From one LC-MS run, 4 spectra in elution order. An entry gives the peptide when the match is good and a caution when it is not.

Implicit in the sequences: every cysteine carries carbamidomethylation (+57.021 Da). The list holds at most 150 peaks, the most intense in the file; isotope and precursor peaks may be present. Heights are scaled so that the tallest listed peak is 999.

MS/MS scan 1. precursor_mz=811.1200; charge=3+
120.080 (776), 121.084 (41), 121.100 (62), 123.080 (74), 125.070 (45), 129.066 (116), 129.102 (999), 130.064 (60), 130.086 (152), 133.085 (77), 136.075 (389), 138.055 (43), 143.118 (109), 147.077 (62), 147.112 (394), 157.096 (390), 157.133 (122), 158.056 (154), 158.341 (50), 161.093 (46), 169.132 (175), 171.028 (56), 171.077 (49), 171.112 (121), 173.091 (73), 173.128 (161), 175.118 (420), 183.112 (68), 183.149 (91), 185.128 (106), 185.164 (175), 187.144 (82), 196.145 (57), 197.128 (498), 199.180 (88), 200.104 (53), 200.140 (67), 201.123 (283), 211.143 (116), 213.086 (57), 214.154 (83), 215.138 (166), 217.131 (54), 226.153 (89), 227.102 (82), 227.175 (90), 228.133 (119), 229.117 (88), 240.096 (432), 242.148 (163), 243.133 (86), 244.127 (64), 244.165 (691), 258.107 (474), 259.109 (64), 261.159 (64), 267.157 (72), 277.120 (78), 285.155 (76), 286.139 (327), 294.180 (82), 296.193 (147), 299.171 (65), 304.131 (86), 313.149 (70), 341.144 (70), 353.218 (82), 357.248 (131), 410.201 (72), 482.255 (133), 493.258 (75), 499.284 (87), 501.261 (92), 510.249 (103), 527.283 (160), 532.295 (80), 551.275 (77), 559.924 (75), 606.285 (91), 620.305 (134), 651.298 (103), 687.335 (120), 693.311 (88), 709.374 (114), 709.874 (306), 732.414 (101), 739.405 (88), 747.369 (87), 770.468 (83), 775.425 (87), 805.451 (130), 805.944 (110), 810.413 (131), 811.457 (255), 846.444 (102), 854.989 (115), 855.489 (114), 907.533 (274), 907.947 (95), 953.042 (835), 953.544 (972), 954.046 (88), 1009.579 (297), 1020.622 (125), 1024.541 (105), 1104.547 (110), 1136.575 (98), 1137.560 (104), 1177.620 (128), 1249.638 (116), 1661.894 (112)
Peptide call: GVEQLPVVFEDVVLHQATILPK
Match confidence: firm
Other contenders: none
Modifications: none | Organism: Homo sapiens
Peak assignments:
- imm(F), 120.080
- imm(F)+i, 121.084
- a2, 129.102
- y1-17, 130.086
- y1, 147.112
- b2, 157.096
- y2-18, 226.153
- y2, 244.165
- b3, 286.139
- internal PVV, 296.193
- y3, 357.248
- a5, 499.284
- b5-17, 510.249
- b5, 527.283
- internal PVVFED, 687.335
- y7, 770.468
- y14^2, 805.451
- y15^2, 854.989
- y15^2+i, 855.489
- y8, 907.533
- y17^2, 953.042
- y17^2+i, 953.544
- y17^2+2i, 954.046
- y18^2, 1009.579
- y9, 1020.622
- b15, 1661.894

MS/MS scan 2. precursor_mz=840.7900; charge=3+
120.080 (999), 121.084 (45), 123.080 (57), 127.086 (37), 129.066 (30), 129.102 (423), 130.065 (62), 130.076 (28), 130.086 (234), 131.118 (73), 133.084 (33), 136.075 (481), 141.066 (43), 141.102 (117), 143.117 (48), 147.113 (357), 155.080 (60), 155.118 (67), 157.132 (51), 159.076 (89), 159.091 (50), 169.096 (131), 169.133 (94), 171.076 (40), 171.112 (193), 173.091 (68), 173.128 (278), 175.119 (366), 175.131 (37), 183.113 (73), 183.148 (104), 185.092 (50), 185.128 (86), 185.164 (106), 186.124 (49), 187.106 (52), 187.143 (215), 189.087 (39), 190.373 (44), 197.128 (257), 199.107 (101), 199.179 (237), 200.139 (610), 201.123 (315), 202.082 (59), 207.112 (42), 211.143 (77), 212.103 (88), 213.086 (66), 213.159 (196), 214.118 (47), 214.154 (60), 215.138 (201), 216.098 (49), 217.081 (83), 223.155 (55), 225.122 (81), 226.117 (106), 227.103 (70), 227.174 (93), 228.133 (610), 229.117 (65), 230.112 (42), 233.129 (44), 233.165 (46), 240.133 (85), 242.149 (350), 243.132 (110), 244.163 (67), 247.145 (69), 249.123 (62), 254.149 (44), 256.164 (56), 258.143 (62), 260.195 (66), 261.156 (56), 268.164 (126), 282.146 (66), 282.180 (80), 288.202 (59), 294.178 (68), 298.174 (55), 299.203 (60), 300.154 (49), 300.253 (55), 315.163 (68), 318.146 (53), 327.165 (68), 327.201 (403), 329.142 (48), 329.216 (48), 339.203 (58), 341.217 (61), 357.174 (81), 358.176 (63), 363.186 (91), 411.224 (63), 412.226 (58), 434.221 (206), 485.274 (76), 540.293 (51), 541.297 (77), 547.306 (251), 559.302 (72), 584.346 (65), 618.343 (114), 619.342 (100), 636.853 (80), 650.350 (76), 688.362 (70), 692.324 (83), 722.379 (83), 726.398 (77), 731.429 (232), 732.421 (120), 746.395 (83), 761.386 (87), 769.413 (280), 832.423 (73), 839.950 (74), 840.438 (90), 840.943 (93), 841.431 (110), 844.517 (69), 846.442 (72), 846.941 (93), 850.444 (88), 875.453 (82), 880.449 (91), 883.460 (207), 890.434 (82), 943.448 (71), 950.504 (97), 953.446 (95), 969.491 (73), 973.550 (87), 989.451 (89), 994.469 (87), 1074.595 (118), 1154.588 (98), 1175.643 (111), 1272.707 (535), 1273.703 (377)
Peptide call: NLVTGVTSLTFNPTTEILAIASEK at M+1
Match confidence: good
Other contenders: none
Modifications: none | Organism: Homo sapiens
Peak assignments:
- imm(F), 120.080
- imm(F)+i, 121.084
- y1-18, 129.102
- y1-17, 130.086
- y1, 147.113
- y3-18^2, 173.091
- a2, 200.139
- b2, 228.133
- internal AIA, 256.164
- y2-18, 258.143
- internal PTT-18, 282.146
- a3, 299.203
- internal PTT, 300.154
- b3, 327.201
- y3, 363.186
- b4-17, 411.224
- y4, 434.221
- b5, 485.274
- y5, 547.306
- b6, 584.346
- y6, 618.343
- y6+i, 619.342
- y12^2, 636.853
- y7, 731.429
- y8, 844.517
- y9, 973.550
- y10, 1074.595
- y11, 1175.643
- y12, 1272.707
- y12+i, 1273.703

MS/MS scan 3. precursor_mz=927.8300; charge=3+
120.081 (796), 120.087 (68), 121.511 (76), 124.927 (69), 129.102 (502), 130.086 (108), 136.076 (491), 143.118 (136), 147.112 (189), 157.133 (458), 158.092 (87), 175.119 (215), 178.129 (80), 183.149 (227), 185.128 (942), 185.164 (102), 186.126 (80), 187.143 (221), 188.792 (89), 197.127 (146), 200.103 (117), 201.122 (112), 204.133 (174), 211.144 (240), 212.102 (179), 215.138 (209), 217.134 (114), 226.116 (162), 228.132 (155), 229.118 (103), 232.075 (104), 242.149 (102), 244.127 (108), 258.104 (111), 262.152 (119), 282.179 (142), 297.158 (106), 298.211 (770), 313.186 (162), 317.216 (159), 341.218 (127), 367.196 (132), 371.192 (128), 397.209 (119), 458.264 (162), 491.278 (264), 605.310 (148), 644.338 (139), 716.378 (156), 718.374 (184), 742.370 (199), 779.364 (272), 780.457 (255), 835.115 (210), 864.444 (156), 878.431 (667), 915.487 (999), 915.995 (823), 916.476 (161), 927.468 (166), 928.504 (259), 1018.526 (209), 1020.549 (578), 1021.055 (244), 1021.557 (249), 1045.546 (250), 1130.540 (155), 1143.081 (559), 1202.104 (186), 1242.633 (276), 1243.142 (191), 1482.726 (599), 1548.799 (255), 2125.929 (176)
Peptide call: ALLAQEDPLPLAFFVHDAEIVSSLGK at M+1
Match confidence: fair
Other contenders: ALLAQ(deam)EDPLPLAFFVHDAEIVSSLGK, speculative
The extra dalton could be deamidation or an isotope peak.
Organism: Homo sapiens
Peak assignments under the best match:
- imm(F), 120.081
- y1-18, 129.102
- y1-17, 130.086
- y1, 147.112
- a2, 157.133
- b2, 185.128
- y2, 204.133
- internal PLA, 282.179
- b3, 298.211
- internal LAQ, 313.186
- y3, 317.216
- y5, 491.278
- y17^2, 915.487
- y17^2+i, 915.995
- y10, 1018.526
- y19^2, 1020.549
- y19^2+i, 1021.055
- y19^2+2i, 1021.557
- y14, 1548.799

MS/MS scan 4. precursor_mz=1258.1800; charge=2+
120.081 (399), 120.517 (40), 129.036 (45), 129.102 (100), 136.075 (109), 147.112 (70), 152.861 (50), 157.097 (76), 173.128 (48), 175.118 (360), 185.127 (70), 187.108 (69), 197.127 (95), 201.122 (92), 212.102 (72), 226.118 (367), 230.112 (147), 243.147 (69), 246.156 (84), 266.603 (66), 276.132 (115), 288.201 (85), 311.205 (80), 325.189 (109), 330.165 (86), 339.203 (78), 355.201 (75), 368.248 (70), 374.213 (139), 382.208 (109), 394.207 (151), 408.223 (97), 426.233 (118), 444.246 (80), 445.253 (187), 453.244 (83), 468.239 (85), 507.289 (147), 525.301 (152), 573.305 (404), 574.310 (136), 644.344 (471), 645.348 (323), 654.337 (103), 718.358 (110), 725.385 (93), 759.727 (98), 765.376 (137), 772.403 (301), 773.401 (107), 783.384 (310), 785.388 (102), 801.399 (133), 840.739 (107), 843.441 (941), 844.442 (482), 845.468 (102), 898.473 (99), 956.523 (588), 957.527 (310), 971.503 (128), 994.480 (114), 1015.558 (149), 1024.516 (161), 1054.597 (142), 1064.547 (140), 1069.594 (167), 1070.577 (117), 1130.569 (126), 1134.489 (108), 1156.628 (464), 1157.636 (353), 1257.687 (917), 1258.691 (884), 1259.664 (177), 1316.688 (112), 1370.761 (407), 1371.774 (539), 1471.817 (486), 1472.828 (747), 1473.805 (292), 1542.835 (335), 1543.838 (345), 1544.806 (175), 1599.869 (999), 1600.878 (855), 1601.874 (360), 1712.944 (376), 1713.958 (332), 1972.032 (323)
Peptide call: (carb)-STLTVEELGATLTSLLAQAQAQAR
Match confidence: good
Other contenders: none
Modifications: carbamylation on the N-terminus
Peak assignments:
- internal TV-28, 173.128
- y1, 175.118
- internal LA, 185.127
- internal TV, 201.122
- internal GAT-18, 212.102
- internal GAT, 230.112
- y2, 246.156
- internal TVE, 330.165
- y3, 374.213
- y4, 445.253
- y5, 573.305
- y5+i, 574.310
- y6, 644.344
- y6+i, 645.348
- y7, 772.403
- y7+i, 773.401
- y8, 843.441
- y8+i, 844.442
- y9, 956.523
- y9+i, 957.527
- y10, 1069.594
- y11, 1156.628
- y11+i, 1157.636
- y13, 1370.761
- y13+i, 1371.774
- y14, 1471.817
- y14+i, 1472.828
- y15, 1542.835
- y15+i, 1543.838
- y16, 1599.869
- y16+i, 1600.878
- y16+2i, 1601.874
- y17, 1712.944
- y17+i, 1713.958

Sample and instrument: The biological source of the sample is Homo sapiens. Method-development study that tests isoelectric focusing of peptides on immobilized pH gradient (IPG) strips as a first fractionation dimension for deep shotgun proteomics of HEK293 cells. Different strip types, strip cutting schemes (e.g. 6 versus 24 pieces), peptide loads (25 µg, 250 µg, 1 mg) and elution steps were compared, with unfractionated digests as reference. Sample conditions: run type: fraction series; strain: HEK293; material: cells; dose: 1 mg peptide; fraction: 02. Fragmentation used: HCD.